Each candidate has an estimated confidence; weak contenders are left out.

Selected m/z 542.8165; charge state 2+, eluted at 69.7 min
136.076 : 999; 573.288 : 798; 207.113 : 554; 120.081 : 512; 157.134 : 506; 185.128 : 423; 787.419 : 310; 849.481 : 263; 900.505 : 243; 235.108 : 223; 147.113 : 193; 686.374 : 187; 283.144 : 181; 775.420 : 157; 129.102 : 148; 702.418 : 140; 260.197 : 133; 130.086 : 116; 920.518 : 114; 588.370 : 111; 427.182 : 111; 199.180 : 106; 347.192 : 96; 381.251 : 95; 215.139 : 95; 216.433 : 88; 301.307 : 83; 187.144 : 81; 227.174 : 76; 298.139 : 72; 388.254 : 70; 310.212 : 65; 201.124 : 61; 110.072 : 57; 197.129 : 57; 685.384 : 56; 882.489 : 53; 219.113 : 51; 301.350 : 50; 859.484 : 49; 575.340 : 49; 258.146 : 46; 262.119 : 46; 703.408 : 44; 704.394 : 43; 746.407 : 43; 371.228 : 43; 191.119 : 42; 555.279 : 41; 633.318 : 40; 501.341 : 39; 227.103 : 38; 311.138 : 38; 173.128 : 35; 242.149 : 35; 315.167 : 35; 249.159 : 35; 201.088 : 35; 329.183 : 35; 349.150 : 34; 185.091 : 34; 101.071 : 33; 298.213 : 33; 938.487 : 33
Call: ALLTIPEAEK
Assignment confidence: very strong
Alternatives: -
PTMs: none
Molecular formula: C49H85N11O16
Theoretical neutral mass: 1083.6176 Da
Error: +0.8 ppm
Intensity explained: 40%
Bond coverage: 6 of 9
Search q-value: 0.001
Specificity: one end was not made by the enzyme
Order not shown by the fragments: A1-L2, P6-E7, A8-E9
Annotated peaks: 129.102 = y1-H2O, 130.086 = y1-NH3, 147.113 = y1, 157.134 = a2, 185.128 = b2, 258.146 = y2-H2O, 298.139 = internal-PEA, 298.213 = b3, 329.183 = y3-H2O, 347.192 = y3, 381.251 = b4-H2O, 427.182 = internal-PEAE, 555.279 = y5-H2O, 573.288 = y5, 686.374 = y6, 787.419 = y7, 882.489 = y8-H2O, 900.505 = y8

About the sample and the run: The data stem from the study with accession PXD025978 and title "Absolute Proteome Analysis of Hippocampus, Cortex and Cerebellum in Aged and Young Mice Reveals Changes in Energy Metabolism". The sample under study is from Mus musculus. Recorded for this sample: strain: C57BL/10J; extract: SDS lysate, MED FASP LysC and trypsin digest. Proteins were subjected to digestion with trypsin. Mass spectrometer Q Exactive HF, fragmentation HCD.